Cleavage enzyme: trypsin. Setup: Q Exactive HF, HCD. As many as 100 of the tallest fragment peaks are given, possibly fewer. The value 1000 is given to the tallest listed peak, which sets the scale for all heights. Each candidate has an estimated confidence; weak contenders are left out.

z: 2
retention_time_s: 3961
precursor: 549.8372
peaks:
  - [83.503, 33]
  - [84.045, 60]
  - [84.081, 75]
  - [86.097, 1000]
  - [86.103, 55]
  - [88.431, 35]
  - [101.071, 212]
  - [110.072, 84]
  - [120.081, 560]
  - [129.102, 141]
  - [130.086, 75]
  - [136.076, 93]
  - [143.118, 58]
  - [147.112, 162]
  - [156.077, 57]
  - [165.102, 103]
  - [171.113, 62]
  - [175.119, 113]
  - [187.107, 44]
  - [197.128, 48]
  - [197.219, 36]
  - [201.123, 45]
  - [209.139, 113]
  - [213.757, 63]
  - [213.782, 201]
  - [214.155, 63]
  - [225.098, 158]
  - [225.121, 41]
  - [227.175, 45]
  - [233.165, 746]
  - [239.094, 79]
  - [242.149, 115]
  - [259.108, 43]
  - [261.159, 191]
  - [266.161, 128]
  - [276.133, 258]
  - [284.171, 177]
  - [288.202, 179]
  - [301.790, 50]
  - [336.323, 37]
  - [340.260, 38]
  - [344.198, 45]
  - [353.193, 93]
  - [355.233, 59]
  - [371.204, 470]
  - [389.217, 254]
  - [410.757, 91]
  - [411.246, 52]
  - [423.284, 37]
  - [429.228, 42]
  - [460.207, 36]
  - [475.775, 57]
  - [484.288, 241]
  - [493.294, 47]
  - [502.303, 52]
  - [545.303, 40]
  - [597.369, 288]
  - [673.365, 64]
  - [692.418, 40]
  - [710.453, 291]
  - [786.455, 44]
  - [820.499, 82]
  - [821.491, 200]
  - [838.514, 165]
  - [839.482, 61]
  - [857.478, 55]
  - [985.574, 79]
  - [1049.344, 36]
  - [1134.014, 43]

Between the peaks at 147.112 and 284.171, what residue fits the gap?
Difference 137.059, in line with histidine (H) (residue mass 137.059).

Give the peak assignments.
147.11 → y_1
284.17 → y_2
371.20 → y_3
484.29 → y_4
597.37 → y_5
710.45 → y_6
838.51 → y_7
985.57 → y_8
493.29 → y_8^2
261.16 → b_2
389.22 → b_3
502.30 → b_4
129.10 → y_1-H2O
130.09 → y_1-NH3
266.16 → y_2-H2O
353.19 → y_3-H2O
820.50 → y_7-H2O
821.49 → y_7-NH3
410.76 → y_7-H2O^2
411.25 → y_7-NH3^2
233.17 → a_2
201.12 → int(IS)
214.16 → int(QL-CO)
225.10 → int(SH)
227.18 → int(LL)
242.15 → int(QL)
276.13 → int(FQ)
340.26 → int(LLI)
355.23 → int(QLL)
84.05 → immonium Q-NH3
84.08 → immonium K-NH3
86.10 → immonium L/I
101.07 → immonium Q
110.07 → immonium H
120.08 → immonium F

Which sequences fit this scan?
IFQLLISHK
Estimated confidence: 99%

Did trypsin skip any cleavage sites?
None were missed.

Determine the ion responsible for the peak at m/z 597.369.
That peak, m/z 597.369, is y_5: the last 5 residues (LISHK), charge 1+.